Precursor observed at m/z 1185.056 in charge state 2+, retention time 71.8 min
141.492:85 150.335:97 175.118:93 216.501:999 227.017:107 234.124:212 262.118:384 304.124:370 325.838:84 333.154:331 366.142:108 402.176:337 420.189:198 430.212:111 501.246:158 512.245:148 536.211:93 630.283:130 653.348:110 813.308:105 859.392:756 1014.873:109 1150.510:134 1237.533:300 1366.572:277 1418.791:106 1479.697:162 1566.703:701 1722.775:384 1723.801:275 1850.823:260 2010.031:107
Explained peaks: 175.118 y(1) | 512.245 y(4) | 859.392 y(7) | 1150.510 y(10) | 1237.533 y(11) | 1366.572 y(12) | 1566.703 y(14) | 1722.775 y(16) | 1850.823 y(17) | 262.118 b(2) | 333.154 b(3) | 420.189 b(4) | 402.176 b(4)-H2O | 501.246 b(5)-H2O | 630.283 b(6)-NH3 | 234.124 a(2)
Candidates, best first:
1. NFASVQGVSLESGSFPSYSSYR (prob. 99%)
Mods: none
Chemical formula: C105H153N27O36
Share of listed intensity explained: 61%

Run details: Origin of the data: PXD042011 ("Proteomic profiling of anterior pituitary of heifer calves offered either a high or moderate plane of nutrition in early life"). Sample organism: Bos taurus. Sample details: material: anterior pituitary; treatment: high plane of nutrition; time: 21 weeks of age. The digest was prepared with trypsin. MS2 spectra: HCD, acquired on Q Exactive HF.